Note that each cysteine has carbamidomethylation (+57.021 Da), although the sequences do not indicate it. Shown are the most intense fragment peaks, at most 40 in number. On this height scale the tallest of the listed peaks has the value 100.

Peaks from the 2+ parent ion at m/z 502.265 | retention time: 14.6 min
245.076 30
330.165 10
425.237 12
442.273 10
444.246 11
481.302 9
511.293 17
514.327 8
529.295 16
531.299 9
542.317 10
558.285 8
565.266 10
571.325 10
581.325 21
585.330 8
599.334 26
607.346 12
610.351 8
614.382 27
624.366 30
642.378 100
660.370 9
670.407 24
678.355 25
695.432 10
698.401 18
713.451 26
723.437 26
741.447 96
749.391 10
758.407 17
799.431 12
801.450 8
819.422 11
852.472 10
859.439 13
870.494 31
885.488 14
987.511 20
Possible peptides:
1) AKLESLVED - firm, 99%
Mods: none
Share of listed intensity explained: 53%
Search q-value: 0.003
Termini: one end was not made by the enzyme
Fragment annotation:
529.30: b5
642.38: b6
741.45: b7
870.49: b8
245.08: y2-H2O
425.24: b4-NH3
624.37: b6-H2O
723.44: b7-H2O
852.47: b8-H2O
614.38: a6
713.45: a7
330.17: internal LES

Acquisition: Proteolytic enzyme: trypsin. The data come from timsTOF Pro.